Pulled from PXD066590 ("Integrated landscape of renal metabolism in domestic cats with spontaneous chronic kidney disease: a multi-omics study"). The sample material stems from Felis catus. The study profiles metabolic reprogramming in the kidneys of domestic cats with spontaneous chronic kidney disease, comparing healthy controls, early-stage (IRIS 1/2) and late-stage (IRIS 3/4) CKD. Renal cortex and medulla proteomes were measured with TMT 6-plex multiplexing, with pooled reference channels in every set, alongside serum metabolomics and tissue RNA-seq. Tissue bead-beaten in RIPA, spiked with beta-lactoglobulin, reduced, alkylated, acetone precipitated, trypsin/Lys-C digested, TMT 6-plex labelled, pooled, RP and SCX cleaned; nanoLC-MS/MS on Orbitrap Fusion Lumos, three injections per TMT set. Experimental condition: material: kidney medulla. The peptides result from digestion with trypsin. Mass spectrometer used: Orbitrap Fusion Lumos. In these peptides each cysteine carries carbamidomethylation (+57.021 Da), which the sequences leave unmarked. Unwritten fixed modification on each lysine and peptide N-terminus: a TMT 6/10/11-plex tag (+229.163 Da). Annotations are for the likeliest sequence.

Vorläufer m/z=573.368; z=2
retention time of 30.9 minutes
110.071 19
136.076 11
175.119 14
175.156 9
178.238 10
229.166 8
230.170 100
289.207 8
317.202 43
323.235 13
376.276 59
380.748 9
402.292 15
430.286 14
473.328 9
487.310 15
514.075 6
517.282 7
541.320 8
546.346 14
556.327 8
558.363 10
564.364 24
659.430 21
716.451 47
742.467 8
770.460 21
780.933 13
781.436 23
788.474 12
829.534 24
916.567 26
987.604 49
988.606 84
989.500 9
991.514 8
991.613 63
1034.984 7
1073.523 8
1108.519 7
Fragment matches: intact tag 230.170; a1 289.207; b1 317.202; y1 376.276; a2 402.292; b2 430.286; b3 487.310; b4-H2O 556.327; precursor-H2O++ 564.364; y4 659.430; y5 716.451; a6 742.467; b6 770.460; y6 829.534
Candidate: SIGSPVK (confidence 90%)
Mods: only the fixed ones
Backbone bonds with an ion: 4 of 6
Protein match: protein disulfide-isomerase (TMX3, A0ABI7X3V7)
Position in protein: 140-146
Protein's organism: Felis catus
Stretches of unproven order: S4-V6